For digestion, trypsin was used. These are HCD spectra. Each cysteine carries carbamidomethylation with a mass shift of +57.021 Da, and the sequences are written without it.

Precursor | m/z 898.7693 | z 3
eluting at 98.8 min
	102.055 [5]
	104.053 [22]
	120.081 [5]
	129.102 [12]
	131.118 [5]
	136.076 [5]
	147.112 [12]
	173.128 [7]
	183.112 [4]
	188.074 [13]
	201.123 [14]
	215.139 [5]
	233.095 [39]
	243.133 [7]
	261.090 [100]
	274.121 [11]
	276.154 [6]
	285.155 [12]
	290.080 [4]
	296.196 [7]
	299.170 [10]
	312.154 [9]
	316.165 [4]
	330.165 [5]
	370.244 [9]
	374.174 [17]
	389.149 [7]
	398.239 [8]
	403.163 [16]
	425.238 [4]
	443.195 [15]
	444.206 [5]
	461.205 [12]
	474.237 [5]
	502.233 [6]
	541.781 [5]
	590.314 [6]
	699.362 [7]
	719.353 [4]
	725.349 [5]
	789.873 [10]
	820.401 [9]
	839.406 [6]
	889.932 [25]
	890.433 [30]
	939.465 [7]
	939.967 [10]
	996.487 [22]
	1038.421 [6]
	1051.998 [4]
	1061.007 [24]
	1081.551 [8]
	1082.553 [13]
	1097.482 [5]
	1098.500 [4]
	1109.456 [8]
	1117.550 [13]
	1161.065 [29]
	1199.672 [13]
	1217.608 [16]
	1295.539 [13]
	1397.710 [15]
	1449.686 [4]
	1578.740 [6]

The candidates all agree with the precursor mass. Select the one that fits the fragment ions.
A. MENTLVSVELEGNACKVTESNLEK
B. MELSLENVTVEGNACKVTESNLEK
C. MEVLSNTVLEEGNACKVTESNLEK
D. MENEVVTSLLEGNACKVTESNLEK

Option B: MELSLENVTVEGNACKVTESNLEK.

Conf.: secure, 99%
Fragment assignments: 147.112 [y_1], 276.154 [y_2], 590.314 [y_5], 719.353 [y_6], 820.401 [y_7], 1449.686 [y_13], 725.349 [y_13^2], 1578.740 [y_14], 789.873 [y_14^2], 839.406 [y_15^2], 889.932 [y_16^2], 939.465 [y_17^2], 996.487 [y_18^2], 1061.007 [y_19^2], 1117.550 [y_20^2], 1161.065 [y_21^2], 1217.608 [y_22^2], 261.090 [b_2], 374.174 [b_3], 461.205 [b_4], 129.102 [y_1-H2O], 1051.998 [y_19-H2O^2], 443.195 [b_4-H2O], 233.095 [a_2], 173.128 [int. LS-CO], 183.112 [int. LS-H2O], 201.123 [int. LS], 215.139 [int. EL-CO], 243.133 [int. EL], 312.154 [int. ELS-H2O], 330.165 [int. ELS], 444.206 [int. SLEN], 102.055 [imm(E)], 104.053 [imm(M)], 890.433 [y_16^2+i], 939.967 [y_17^2+i]